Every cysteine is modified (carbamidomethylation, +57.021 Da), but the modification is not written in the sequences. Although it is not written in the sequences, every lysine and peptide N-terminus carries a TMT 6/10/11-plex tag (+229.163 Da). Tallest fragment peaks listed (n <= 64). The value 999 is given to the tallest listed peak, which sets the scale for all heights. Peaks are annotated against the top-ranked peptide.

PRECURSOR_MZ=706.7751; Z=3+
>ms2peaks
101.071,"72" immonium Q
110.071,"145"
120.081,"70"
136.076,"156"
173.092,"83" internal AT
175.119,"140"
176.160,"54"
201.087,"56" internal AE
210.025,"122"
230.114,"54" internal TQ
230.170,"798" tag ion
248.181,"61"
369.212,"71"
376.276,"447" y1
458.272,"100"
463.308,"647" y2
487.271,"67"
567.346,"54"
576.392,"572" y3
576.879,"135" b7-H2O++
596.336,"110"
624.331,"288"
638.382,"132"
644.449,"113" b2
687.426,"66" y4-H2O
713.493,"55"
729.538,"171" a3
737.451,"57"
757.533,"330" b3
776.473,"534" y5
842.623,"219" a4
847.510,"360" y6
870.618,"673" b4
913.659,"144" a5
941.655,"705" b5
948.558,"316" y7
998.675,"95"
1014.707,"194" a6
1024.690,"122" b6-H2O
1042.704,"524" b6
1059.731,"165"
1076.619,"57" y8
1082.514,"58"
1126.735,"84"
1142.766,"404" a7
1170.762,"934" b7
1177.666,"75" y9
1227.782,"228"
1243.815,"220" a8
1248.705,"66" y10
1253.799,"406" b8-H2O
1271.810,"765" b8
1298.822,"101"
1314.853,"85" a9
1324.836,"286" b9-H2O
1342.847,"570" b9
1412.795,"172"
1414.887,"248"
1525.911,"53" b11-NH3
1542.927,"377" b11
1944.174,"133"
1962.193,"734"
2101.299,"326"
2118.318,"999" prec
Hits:
#1 GKLLATQTAAELSK (confidence 99%)
Mods: only the fixed ones; Molecular formula: C86[13C]12H171N20[15N]3O27; Monoisotopic mass: 2117.3028 Da; Precursor error: +0.3 ppm; Cleavages seen: 11 of 13; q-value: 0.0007; Protein's organism: Homo sapiens; Residues whose order the peaks leave open: G1-K2, A10-E11

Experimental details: The sample originates from Homo sapiens. Conditions of this sample: material: esophageal biopsy; multiplexed: Barrett's esophagus, paired adjacent normal and non-Barrett's control biopsies. Digested with trypsin. MS instrument: Q Exactive HF-X. Peaks come from MaxQuant's processed lists, in which most multiply charged fragments are given as 1+.